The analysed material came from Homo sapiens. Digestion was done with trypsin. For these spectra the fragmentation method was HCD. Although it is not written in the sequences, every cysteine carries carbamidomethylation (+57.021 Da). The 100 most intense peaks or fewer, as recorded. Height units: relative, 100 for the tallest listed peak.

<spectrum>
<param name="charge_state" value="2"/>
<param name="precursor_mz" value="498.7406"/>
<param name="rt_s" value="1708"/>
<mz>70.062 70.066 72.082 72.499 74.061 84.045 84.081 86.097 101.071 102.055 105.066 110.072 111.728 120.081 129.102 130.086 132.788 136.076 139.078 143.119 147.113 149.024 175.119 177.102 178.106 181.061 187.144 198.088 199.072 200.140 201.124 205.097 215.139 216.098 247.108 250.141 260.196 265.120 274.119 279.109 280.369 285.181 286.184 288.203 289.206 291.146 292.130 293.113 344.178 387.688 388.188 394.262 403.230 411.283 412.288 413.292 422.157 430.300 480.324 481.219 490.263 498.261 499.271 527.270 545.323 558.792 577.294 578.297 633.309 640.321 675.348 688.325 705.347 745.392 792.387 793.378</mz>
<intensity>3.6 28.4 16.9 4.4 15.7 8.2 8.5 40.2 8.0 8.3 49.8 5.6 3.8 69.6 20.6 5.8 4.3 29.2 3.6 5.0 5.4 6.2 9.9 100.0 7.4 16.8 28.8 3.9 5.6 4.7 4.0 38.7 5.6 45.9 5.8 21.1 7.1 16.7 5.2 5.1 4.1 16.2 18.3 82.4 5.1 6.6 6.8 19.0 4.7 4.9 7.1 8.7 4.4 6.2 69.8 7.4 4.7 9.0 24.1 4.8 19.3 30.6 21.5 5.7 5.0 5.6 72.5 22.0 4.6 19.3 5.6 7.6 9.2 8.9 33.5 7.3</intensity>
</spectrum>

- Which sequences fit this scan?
  GFSQSSDLR
Confidence in the match: high, 85%
Runners-up: anything else - very low, 15%

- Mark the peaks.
  * 177.10 = a_2
* 288.20 = y_2
* 577.29 = y_5
* 120.08 = immonium F
* 216.10 = internal SQ
* 86.10 = immonium L/I
* 205.10 = b_2
* 792.39 = y_7
* 578.30 = y_5 isotope
* 490.26 = y_4
* 175.12 = y_1
* 705.35 = y_6
* 84.05 = immonium Q-17
* 101.07 = immonium Q
* 688.33 = y_6-17
* 178.11 = a_2 isotope
* 292.13 = b_3
* 274.12 = b_3-18
* 289.21 = y_2 isotope
* 387.69 = y_7-18^2
* 344.18 = y_6-18^2
* 403.23 = y_3
* 198.09 = internal SQ-18